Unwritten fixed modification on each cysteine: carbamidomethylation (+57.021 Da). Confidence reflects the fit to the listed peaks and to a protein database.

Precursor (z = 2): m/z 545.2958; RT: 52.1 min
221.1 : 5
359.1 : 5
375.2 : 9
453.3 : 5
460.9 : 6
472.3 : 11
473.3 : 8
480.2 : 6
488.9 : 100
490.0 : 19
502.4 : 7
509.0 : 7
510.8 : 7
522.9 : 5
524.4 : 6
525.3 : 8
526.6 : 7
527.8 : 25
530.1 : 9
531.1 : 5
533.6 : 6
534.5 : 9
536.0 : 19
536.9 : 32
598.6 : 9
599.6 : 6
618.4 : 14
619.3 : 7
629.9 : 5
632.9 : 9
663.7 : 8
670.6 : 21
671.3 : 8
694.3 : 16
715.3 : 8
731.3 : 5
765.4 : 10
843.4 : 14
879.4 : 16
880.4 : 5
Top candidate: LPNFQDISR (99%)
Mods: none
Molecular formula: C48H76N14O15
Precursor error: +14.3 ppm
Cleavages seen: 5 of 8
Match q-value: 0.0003
Measured neutral mass: 1088.577 Da
Order not shown by the fragments: Q5-D6, I7-R9
Marked peaks:
221.1 : 5 = ?
359.1 : 5 = ?
375.2 : 9 = y3
453.3 : 5 = ?
460.9 : 6 = ?
472.3 : 11 = b4
473.3 : 8 = ?
480.2 : 6 = ?
488.9 : 100 = y8^2
490.0 : 19 = ?
502.4 : 7 = ?
509.0 : 7 = ?
510.8 : 7 = ?
522.9 : 5 = ?
524.4 : 6 = ?
525.3 : 8 = ?
526.6 : 7 = ?
527.8 : 25 = ?
530.1 : 9 = ?
531.1 : 5 = ?
533.6 : 6 = ?
534.5 : 9 = ?
536.0 : 19 = ?
536.9 : 32 = ?
598.6 : 9 = ?
599.6 : 6 = ?
618.4 : 14 = y5
619.3 : 7 = y5 13C
629.9 : 5 = ?
632.9 : 9 = ?
663.7 : 8 = ?
670.6 : 21 = ?
671.3 : 8 = ?
694.3 : 16 = ?
715.3 : 8 = b6
731.3 : 5 = ?
765.4 : 10 = y6
843.4 : 14 = ?
879.4 : 16 = y7
880.4 : 5 = y7 13C

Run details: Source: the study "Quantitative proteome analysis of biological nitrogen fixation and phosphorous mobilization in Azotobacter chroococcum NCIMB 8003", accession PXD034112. Experimental condition: organism: Azotobacter chroococcum; strain: NCIMB 8003; material: cells. The protein sample was treated with trypsin for digestion. The fragmentation method was CID, and the measurements were made on Orbitrap Fusion. The fragment scans are low resolution (about ±0.5 m/z).